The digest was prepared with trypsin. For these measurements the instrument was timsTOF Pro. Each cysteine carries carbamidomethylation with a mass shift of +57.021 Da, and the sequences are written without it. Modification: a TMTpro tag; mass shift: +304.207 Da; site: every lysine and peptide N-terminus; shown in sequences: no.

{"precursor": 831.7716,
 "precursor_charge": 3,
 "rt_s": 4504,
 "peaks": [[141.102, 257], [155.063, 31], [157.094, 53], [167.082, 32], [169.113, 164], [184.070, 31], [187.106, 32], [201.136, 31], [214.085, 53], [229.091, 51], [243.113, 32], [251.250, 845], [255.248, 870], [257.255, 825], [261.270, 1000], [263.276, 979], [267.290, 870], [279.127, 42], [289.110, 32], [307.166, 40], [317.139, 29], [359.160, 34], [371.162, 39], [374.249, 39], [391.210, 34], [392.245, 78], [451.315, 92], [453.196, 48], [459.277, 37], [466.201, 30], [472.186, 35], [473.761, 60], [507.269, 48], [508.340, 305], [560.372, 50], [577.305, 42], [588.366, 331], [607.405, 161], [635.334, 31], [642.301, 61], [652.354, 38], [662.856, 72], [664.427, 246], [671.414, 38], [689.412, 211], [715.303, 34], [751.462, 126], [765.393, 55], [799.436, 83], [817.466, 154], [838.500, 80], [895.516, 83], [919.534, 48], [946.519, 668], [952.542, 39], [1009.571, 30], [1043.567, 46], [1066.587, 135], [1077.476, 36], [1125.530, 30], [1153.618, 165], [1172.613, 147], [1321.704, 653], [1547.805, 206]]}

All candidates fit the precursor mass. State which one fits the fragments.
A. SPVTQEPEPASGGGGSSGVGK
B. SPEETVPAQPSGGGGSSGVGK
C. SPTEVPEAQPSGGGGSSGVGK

A

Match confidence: 99%
Explained peaks: 229.091 is internal-GGGG, 392.245 is b1, 451.315 is y1, 453.196 is internal-EPEP, 508.340 is y2, 560.372 is a3, 577.305 is y11(2+), 588.366 is b3, 607.405 is y3, 652.354 is y13-H2O(2+), 664.427 is y4, 671.414 is b4-H2O, 689.412 is b4, 751.462 is y5, 765.393 is y15-H2O(2+), 817.466 is b5, 838.500 is y6, 895.516 is y7, 946.519 is b6, 952.542 is y8, 1009.571 is y9, 1043.567 is b7, 1066.587 is y10, 1153.618 is y11, 1172.613 is b8, 1321.704 is y13, 1547.805 is y15